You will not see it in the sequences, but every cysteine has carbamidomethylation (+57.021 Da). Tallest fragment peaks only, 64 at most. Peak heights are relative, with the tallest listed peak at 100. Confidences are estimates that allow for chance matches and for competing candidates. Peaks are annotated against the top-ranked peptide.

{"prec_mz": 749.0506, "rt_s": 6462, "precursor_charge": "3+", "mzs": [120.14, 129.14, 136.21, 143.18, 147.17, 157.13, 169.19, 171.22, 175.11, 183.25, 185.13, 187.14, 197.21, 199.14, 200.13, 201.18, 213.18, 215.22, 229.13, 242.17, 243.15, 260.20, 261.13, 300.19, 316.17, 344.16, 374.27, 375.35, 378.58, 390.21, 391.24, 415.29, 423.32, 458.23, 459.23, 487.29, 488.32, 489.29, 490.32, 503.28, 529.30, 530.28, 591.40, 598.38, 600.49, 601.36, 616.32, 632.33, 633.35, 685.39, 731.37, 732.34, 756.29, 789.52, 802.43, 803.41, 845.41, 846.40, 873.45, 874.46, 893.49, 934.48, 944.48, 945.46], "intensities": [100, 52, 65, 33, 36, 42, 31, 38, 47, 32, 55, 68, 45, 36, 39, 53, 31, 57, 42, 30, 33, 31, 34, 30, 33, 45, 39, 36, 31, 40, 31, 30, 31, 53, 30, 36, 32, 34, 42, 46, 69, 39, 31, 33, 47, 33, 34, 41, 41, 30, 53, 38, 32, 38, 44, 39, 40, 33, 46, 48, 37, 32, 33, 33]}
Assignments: {"y1 +K": 147.17, "y4 +GGE": 390.21, "y5 +L": 503.28, "y6 +E": 632.33, "y7 +V": 731.37, "y8 +A": 802.43, "y9 +A": 873.45, "y10 +A": 944.48, "b2 +(+26.02)-IG": 197.21, "b3 +F": 344.16, "b4 +N": 458.23, "b6 +AS": 616.32, "b9 +TGA": 845.41, "y1-H2O": 129.14, "a2": 169.19, "a3": 316.17, "b5 or y11^2": 529.30, "imm. F": 120.14}
Call: (+26.02)-IGFNASTGALDDLAAAVELGGEK
Probability correct: 90%
Lower-ranked matches: nothing close
Theoretical neutral mass: 2244.1274 Da | Precursor mass error: +1.1 ppm | Species: Salmonella phage | Neutral mass: 2244.130 Da

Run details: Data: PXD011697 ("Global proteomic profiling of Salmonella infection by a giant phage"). Biological source: Salmonella phage SPN3US. Recorded for this sample: material: cells; medium: M9CA medium with glucose. Digestion of the proteins employed trypsin. The instrument was Orbitrap Fusion Lumos. MS2 resolution: low (0.5 m/z tolerance).